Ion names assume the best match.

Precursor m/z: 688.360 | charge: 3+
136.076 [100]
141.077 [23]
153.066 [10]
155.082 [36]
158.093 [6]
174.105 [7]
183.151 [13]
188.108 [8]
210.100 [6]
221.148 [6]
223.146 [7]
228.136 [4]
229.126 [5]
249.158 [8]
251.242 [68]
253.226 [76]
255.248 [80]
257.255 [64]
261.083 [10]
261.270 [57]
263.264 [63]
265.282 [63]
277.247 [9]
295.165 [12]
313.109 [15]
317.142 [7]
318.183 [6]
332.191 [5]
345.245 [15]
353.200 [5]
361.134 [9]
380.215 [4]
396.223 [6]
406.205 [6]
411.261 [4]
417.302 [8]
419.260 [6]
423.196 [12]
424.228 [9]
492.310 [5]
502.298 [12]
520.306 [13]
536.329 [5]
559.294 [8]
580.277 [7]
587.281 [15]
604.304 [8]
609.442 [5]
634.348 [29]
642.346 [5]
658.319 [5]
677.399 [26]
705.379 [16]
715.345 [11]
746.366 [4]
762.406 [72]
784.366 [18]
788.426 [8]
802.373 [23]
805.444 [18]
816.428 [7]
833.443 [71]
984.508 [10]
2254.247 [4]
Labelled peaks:
419.26 b1 +(+304.21)-N
520.31 b2 +T
634.35 b3 +N
705.38 b4 +A
762.41 b5 +G
833.44 b6 +A
411.26 y4-H2O
502.30 b2-H2O
492.31 a2
805.44 a6
587.28 int. PPGTAY
136.08 imm. Y
Plausible peptides:
* (+304.21)-NTNAGAPPGTAYQSPLSL 80%
Observed mass: 2062.058 Da

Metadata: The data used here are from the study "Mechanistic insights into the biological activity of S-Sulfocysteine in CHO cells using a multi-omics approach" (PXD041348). Sample species: Cricetulus griseus. Experimental condition: run type: fraction series; strain: CHO-K1 GS; material: cells; extract: tryptic peptides, high pH reversed-phase fraction; fraction: fraction 2. The proteins were cleaved with trypsin. For these measurements the instrument was timsTOF Pro.